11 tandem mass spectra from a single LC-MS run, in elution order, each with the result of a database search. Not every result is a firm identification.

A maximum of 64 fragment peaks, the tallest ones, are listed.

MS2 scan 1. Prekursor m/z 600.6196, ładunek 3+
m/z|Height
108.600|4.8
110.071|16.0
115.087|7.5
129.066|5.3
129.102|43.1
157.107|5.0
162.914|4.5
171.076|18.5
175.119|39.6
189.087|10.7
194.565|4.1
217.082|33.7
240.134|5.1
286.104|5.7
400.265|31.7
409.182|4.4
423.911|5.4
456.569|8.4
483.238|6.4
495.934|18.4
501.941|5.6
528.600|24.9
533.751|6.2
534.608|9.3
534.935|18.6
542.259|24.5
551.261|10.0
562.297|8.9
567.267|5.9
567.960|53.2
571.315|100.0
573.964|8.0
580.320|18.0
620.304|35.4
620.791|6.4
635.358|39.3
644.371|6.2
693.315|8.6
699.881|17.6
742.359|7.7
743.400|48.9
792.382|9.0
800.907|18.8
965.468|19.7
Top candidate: TDSEKPFRGSQS[Phospho]PKR
Probability: 0.95
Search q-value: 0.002
Labelled peaks: 175.12 = y1+; 400.27 = y3+; 567.27 = y4+; 620.30 = y10++; 792.38 = y13++; 217.08 = b2+; 157.11 = y1-H2O+; 571.32 = y10-H3PO4++; 635.36 = y11-H3PO4++; 699.88 = y12-H3PO4++; 743.40 = y13-H3PO4++; 800.91 = y14-H3PO4++; 286.10 = b3-H2O+; 189.09 = a2+; 567.96 = precursor-H3PO4+++

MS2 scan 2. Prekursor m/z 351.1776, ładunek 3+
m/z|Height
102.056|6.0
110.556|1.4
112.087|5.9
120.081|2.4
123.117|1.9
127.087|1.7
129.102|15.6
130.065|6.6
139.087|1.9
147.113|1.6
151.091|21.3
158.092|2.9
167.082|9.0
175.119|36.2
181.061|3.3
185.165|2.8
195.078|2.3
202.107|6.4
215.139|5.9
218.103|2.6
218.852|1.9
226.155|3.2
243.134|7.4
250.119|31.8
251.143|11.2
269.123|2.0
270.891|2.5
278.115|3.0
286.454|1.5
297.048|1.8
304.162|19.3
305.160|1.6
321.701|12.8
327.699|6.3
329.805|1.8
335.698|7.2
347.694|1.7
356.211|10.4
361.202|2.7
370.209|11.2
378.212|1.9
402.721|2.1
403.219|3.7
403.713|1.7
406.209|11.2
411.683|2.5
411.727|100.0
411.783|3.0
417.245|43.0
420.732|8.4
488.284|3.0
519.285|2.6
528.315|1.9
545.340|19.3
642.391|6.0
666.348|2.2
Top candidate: IES[Phospho]PKLER
Probability: 0.99
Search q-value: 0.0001
Labelled peaks: 175.12 = y1+; 304.16 = y2+; 417.25 = y3+; 545.34 = y4+; 642.39 = y5+; 321.70 = y5++; 243.13 = b2+; 158.09 = y1-NH3+; 528.32 = y4-NH3+; 356.21 = y6-H3PO4++; 420.73 = y7-H3PO4++; 215.14 = a2+; 102.06 = imm E; 112.09 = imm R-NH3

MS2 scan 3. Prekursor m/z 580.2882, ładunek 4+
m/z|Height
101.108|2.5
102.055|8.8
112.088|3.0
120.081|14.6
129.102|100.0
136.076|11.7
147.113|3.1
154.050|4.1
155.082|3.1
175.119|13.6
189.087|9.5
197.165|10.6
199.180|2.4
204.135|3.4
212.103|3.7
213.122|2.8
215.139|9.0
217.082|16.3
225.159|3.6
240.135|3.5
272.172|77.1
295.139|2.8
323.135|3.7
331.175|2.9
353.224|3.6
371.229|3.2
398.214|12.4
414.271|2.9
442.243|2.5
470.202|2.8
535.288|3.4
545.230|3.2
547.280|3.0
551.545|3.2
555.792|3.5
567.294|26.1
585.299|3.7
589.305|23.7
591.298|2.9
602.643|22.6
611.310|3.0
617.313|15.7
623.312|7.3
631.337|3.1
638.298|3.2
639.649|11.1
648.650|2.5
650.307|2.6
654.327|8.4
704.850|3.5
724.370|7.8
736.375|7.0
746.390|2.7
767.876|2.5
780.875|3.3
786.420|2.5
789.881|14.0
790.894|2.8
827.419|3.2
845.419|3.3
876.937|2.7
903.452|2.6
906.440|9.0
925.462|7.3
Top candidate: KLEPGGFGEKPVRPGGGDTS[Phospho]PR
Probability: 0.85
Other contenders: KLEPGGFGEKPVRPGGGDT[Phospho]SPR (prob. 0.05)
The doubt is over which residue is modified.
Labelled peaks for the first candidate: 175.12 = y1+; 272.17 = y2+; 638.30 = y12++; 371.23 = b3+; 786.42 = b8+; 442.24 = y4-H3PO4+; 589.31 = y12-H3PO4++; 746.39 = y15-H3PO4++; 876.94 = y18-H3PO4++; 925.46 = y19-H3PO4++; 225.16 = b2-NH3+; 101.11 = a1+; 555.79 = precursor-H3PO4++++; 212.10 = internal-PGG; 102.06 = imm E; 112.09 = imm R-NH3; 120.08 = imm F

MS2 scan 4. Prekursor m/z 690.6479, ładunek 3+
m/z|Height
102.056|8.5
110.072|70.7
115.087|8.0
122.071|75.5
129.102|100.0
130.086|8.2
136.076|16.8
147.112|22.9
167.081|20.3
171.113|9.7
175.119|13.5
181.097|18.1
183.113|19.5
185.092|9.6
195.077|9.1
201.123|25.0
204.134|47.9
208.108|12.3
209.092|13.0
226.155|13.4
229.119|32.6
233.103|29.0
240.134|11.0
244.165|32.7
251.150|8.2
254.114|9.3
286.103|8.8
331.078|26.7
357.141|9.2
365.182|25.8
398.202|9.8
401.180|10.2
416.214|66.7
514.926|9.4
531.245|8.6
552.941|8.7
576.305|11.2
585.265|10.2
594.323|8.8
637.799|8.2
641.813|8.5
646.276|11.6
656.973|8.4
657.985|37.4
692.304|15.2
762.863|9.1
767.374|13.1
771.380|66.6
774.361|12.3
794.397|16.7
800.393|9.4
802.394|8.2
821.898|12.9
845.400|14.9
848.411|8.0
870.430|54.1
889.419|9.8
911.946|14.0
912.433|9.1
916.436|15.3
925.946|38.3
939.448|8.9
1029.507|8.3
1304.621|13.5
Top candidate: LDSS[Phospho]PSVSSTLAAKDDPDGK
Probability: 0.80
Other contenders: LDS[Phospho]SPSVSSTLAAKDDPDGK (prob. 0.20)
The doubt is over which residue is modified.
Labelled peaks for the first candidate: 147.11 = y1+; 204.13 = y2+; 416.21 = y4+; 531.25 = y5+; 774.36 = y7+; 845.40 = y8+; 916.44 = y9+; 1304.62 = y13+; 794.40 = y16++; 229.12 = b2+; 129.10 = y1-H2O+; 130.09 = y1-NH3+; 398.20 = y4-H2O+; 201.12 = a2+; 657.99 = precursor-H3PO4+++

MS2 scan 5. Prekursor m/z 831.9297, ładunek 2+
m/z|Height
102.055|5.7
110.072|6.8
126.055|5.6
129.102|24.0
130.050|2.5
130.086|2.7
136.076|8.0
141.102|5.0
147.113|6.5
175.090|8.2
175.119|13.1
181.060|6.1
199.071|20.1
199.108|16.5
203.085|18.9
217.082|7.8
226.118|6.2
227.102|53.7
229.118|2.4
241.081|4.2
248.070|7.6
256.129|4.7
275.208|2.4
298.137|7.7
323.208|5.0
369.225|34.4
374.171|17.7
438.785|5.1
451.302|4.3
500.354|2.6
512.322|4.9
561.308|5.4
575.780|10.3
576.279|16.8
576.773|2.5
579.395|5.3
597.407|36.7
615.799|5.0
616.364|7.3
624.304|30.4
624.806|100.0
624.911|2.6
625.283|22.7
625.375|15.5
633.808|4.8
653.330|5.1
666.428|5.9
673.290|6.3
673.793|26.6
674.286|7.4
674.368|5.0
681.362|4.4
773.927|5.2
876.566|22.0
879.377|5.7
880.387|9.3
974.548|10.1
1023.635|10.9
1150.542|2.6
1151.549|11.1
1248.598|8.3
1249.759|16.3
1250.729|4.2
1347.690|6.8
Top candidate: ESVPEFPLS[Phospho]PPKKK
Probability: 0.99
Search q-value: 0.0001
Labelled peaks: 147.11 = y1+; 275.21 = y2+; 500.35 = y4+; 597.41 = y5+; 974.55 = y8+; 561.31 = y9++; 217.08 = b2+; 129.10 = y1-H2O+; 130.09 = y1-NH3+; 666.43 = y6-H3PO4+; 876.57 = y8-H3PO4+; 438.79 = y8-H3PO4++; 1023.64 = y9-H3PO4+; 512.32 = y9-H3PO4++; 625.38 = y11-H3PO4++; 199.07 = b2-H2O+; 298.14 = b3-H2O+; 102.06 = a1+; 323.21 = internal-PPK; 374.17 = internal-PEF; 451.30 = internal-PPKK

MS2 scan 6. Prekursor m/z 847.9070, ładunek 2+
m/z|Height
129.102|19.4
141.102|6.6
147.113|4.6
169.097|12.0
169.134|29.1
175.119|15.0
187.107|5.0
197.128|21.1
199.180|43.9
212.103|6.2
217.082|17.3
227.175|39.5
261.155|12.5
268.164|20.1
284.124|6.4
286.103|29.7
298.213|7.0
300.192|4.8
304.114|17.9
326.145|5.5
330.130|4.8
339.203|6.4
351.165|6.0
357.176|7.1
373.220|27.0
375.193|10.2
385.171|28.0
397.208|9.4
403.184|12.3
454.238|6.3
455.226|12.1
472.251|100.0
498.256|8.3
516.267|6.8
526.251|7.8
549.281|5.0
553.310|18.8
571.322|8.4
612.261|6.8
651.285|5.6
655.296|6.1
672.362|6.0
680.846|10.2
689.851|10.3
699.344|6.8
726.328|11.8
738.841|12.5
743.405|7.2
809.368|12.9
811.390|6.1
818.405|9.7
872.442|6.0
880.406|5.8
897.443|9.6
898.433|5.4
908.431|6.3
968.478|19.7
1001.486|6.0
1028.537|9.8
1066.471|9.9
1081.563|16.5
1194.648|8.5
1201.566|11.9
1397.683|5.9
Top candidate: TDSVIIADQTPT[Phospho]PTR
Probability: 0.70
Other contenders: TDSVIIADQT[Phospho]PTPTR (prob. 0.25)
The doubt is over which residue is modified.
Labelled peaks for the first candidate: 175.12 = y1+; 373.22 = y3+; 651.29 = y5+; 217.08 = b2+; 304.11 = b3+; 403.18 = b4+; 516.27 = b5+; 553.31 = y5-H3PO4+; 897.44 = y8-H3PO4+; 968.48 = y9-H3PO4+; 1081.56 = y10-H3PO4+; 1194.65 = y11-H3PO4+; 286.10 = b3-H2O+; 385.17 = b4-H2O+; 498.26 = b5-H2O+; 298.21 = internal-IIA; 300.19 = internal-SVI

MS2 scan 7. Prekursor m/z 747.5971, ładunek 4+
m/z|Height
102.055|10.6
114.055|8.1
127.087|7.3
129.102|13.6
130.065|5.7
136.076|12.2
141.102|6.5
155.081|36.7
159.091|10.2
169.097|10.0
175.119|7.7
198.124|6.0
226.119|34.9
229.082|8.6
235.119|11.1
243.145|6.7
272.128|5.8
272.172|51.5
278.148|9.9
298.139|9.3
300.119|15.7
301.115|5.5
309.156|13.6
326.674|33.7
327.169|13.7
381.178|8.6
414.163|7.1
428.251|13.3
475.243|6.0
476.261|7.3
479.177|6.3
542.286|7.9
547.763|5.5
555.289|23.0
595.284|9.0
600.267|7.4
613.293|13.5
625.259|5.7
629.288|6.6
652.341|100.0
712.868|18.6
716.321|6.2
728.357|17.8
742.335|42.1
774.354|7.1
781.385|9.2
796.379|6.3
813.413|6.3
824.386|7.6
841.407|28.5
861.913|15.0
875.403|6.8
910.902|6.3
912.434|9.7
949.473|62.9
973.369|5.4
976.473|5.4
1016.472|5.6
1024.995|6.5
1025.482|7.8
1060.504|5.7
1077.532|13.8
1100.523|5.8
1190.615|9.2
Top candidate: [Acetyl]-ADANKAEVPGATGGDS[Phospho]PHLQPAEPPGEPR
Probability: 0.99
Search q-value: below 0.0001
Labelled peaks: 175.12 = y1+; 272.17 = y2+; 555.29 = y5+; 278.15 = y5++; 652.34 = y6+; 326.67 = y6++; 781.39 = y7+; 949.47 = y9+; 475.24 = y9++; 1077.53 = y10+; 1190.62 = y11+; 712.87 = y13++; 910.90 = y17++; 716.32 = y21+++; 114.06 = b1+; 229.08 = b2+; 300.12 = b3+; 414.16 = b4+; 613.29 = b6+; 742.34 = b7+; 841.41 = b8+; 1060.50 = y10-NH3+; 861.91 = y17-H3PO4++; 912.43 = y18-H3PO4++; 976.47 = y20-H3PO4++; 1025.00 = y21-H3PO4++; 595.28 = b6-H2O+; 824.39 = b8-NH3+; 813.41 = a8+; 127.09 = internal-PG-CO; 141.10 = internal-PA-CO; 155.08 = internal-PG; 169.10 = internal-PA; 198.12 = internal-QP-CO; 226.12 = internal-QP; 235.12 = internal-PH; 243.15 = internal-NK; 298.14 = internal-PAE; 301.12 = internal-DAN; 381.18 = internal-EPPG; 428.25 = internal-KAEV; 476.26 = internal-PHLQ; 102.06 = imm E

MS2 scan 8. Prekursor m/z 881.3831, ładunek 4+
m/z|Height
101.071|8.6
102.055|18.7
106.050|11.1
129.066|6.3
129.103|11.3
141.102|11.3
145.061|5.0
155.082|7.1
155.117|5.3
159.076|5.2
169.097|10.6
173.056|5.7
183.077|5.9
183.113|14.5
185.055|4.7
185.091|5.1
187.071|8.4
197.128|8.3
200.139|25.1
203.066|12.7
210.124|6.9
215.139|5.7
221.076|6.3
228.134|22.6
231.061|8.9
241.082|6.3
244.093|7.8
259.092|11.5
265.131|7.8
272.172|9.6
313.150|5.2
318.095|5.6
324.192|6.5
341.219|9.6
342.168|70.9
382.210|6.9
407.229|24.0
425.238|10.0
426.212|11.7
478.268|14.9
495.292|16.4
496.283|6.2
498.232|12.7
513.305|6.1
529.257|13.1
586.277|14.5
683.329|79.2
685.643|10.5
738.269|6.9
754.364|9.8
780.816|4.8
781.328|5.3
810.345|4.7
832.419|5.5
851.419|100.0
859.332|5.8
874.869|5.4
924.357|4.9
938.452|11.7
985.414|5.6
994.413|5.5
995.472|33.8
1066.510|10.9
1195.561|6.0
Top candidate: QVLTAPGS[Phospho]AGQPRSEDEDS[Phospho]LEEAGSPAPGPC[Carbamidomethyl]PR
Probability: 0.35
Other contenders: QVLTAPGS[Phospho]AGQPRS[Phospho]EDEDSLEEAGSPAPGPC[Carbamidomethyl]PR (prob. 0.35); QVLTAPGSAGQPRS[Phospho]EDEDS[Phospho]LEEAGSPAPGPC[Carbamidomethyl]PR (prob. 0.20)
The doubt is over which residue is modified.
Labelled peaks for the first candidate: 272.17 = y2+; 529.26 = y4+; 265.13 = y4++; 586.28 = y5+; 683.33 = y6+; 342.17 = y6++; 754.36 = y7+; 851.42 = y8+; 426.21 = y8++; 938.45 = y9+; 995.47 = y10+; 1066.51 = y11+; 1195.56 = y12+; 228.13 = b2+; 341.22 = b3+; 513.31 = b5+; 210.12 = b2-H2O+; 324.19 = b3-NH3+; 425.24 = b4-NH3+; 495.29 = b5-H2O+; 101.07 = a1+; 200.14 = a2+; 129.07 = internal-AG; 141.10 = internal-AP-CO; 145.06 = internal-GS; 155.08 = internal-PG; 169.10 = internal-AP; 185.09 = internal-SP; 197.13 = internal-LT-H2O; 215.14 = internal-LT; 241.08 = internal-EE-H2O; 259.09 = internal-EE; 313.15 = internal-AGSP; 102.06 = imm E

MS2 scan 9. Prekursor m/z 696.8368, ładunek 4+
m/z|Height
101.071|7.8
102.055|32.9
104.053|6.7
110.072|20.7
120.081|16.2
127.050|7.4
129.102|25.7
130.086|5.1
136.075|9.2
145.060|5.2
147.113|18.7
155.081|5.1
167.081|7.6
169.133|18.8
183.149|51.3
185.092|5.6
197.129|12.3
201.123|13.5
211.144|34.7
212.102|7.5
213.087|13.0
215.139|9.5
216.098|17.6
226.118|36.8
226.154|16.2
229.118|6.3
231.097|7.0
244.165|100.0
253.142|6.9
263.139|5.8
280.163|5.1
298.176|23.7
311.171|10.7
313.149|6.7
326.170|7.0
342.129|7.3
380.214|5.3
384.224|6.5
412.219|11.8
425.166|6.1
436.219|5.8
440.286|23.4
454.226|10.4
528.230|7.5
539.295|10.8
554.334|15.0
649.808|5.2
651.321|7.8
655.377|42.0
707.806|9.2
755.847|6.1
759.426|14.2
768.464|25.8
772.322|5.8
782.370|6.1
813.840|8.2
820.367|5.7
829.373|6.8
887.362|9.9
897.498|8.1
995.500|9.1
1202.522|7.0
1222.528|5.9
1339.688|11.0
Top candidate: GSVPLSSS[Phospho]PPATHFPDETEITNPVPK
Probability: 0.50
Other contenders: GSVPLS[Phospho]SSPPATHFPDETEITNPVPK (prob. 0.15); GSVPLSS[Phospho]SPPATHFPDETEITNPVPK (prob. 0.10); GS[Phospho]VPLSSSPPATHFPDETEITNPVPK (prob. 0.10)
The doubt is over which residue is modified.
Labelled peaks for the first candidate: 147.11 = y1+; 244.17 = y2+; 440.29 = y4+; 554.33 = y5+; 655.38 = y6+; 768.46 = y7+; 897.50 = y8+; 1339.69 = y12+; 995.50 = y18++; 145.06 = b2+; 829.37 = b16++; 129.10 = y1-H2O+; 130.09 = y1-NH3+; 226.15 = y2-H2O+; 127.05 = b2-H2O+; 226.12 = b3-H2O+; 820.37 = b16-H2O++; 169.13 = internal-VP-CO; 183.15 = internal-PL-CO; 185.09 = internal-PD-CO; 197.13 = internal-VP; 201.12 = internal-LS; 211.14 = internal-PL; 212.10 = internal-NP; 213.09 = internal-PD; 215.14 = internal-IT; 216.10 = internal-TN; 231.10 = internal-ET; 280.16 = internal-PLS-H2O; 298.18 = internal-PLS; 311.17 = internal-NPV; 313.15 = internal-TNP; 342.13 = internal-PDE; 412.22 = internal-TNPV; 651.32 = internal-PPATHF; 102.06 = imm E; 110.07 = imm H; 120.08 = imm F

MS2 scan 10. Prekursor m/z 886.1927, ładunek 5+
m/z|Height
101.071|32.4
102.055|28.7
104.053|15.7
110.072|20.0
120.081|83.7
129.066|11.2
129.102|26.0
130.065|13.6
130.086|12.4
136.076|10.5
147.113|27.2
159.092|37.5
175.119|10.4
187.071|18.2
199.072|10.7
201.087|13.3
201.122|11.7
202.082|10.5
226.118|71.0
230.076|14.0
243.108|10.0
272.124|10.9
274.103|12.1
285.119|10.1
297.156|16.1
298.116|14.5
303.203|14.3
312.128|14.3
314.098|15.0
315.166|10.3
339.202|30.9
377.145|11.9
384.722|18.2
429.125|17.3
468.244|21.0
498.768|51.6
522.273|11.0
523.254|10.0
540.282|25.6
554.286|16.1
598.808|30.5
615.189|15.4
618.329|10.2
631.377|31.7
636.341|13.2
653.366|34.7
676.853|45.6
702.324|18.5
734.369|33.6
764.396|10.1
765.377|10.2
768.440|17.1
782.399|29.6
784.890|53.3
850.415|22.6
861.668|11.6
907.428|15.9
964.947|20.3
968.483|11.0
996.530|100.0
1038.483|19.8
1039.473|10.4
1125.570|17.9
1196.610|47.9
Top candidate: LSNPQIEWQNS[Phospho]TIDSEDGEQFDNMTDGVAEPMHGSLAGVK
Probability: 0.45
Other contenders: LSNPQIEWQNSTIDS[Phospho]EDGEQFDNMTDGVAEPMHGSLAGVK (prob. 0.35); LSNPQIEWQNST[Phospho]IDSEDGEQFDNMTDGVAEPMHGSLAGVK (prob. 0.20)
The doubt is over which residue is modified.
Labelled peaks for the first candidate: 147.11 = y1+; 303.20 = y3+; 631.38 = y7+; 768.44 = y8+; 384.72 = y8++; 996.53 = y10+; 498.77 = y10++; 1125.57 = y11+; 1196.61 = y12+; 598.81 = y12++; 676.85 = y14++; 734.37 = y15++; 784.89 = y16++; 850.42 = y17++; 907.43 = y18++; 964.95 = y19++; 1038.48 = y20++; 201.12 = b2+; 315.17 = b3+; 540.28 = b5+; 653.37 = b6+; 782.40 = b7+; 968.48 = b8+; 129.10 = y1-H2O+; 130.09 = y1-NH3+; 554.29 = y11-H2O++; 297.16 = b3-H2O+; 522.27 = b5-H2O+; 523.25 = b5-NH3+; 636.34 = b6-NH3+; 764.40 = b7-H2O+; 765.38 = b7-NH3+; 129.07 = internal-AG; 187.07 = internal-GE; 201.09 = internal-AE; 202.08 = internal-SN; 226.12 = internal-PQ; 230.08 = internal-DN; 243.11 = internal-QN; 272.12 = internal-DGV; 274.10 = internal-TDG; 339.20 = internal-PQI; 377.15 = internal-FDN; 468.24 = internal-PQIE; 101.07 = imm Q; 102.06 = imm E; 104.05 = imm M; 110.07 = imm H; 120.08 = imm F; 159.09 = imm W

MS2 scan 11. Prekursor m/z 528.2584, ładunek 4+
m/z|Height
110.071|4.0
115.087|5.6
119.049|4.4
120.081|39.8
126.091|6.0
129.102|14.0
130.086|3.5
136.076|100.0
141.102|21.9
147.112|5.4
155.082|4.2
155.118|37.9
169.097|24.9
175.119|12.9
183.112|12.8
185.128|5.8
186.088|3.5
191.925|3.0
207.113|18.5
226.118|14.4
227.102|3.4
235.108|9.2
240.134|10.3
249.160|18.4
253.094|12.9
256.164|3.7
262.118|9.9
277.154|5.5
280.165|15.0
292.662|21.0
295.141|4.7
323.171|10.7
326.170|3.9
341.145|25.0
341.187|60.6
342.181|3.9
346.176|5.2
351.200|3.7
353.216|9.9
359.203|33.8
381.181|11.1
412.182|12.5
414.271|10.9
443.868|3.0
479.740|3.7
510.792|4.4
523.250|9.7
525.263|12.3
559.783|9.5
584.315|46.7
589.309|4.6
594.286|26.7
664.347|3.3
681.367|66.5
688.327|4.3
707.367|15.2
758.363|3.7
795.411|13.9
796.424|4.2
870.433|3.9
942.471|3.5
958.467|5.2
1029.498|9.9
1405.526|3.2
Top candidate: S[Phospho]LPAGDALYLSFNPPQPSR
Probability: 0.99
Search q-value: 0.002
Labelled peaks: 175.12 = y1+; 359.20 = y3+; 584.32 = y5+; 292.66 = y5++; 681.37 = y6+; 341.19 = y6++; 795.41 = y7+; 942.47 = y8+; 342.18 = y3-NH3+; 664.35 = y6-NH3+; 183.11 = b2-H3PO4+; 280.17 = b3-H3PO4+; 351.20 = b4-H3PO4+; 523.25 = b6-H3PO4+; 594.29 = b7-H3PO4+; 707.37 = b8-H3PO4+; 870.43 = b9-H3PO4+; 253.09 = a2+; 141.10 = internal-PA-CO; 169.10 = internal-PA; 185.13 = internal-AL; 207.11 = internal-SF-CO; 226.12 = internal-PQ; 235.11 = internal-SF; 249.16 = internal-LY-CO; 262.12 = internal-FN; 277.15 = internal-LY; 323.17 = internal-PPQ; 341.15 = internal-PAGD; 412.18 = internal-PAGDA; 525.26 = internal-PAGDAL; 120.08 = imm F; 136.08 = imm Y

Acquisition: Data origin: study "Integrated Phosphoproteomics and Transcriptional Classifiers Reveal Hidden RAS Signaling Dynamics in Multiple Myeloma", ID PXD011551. Biological source: Homo sapiens. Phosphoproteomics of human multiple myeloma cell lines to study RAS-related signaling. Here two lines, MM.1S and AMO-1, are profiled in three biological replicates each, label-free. The sample: health: multiple myeloma; strain: AMO-1; extract: phosphopeptide enrichment (Fe3+-IMAC). Proteolysis: trypsin. Mass spectrometer: Q Exactive Plus. Fragmentation method: HCD.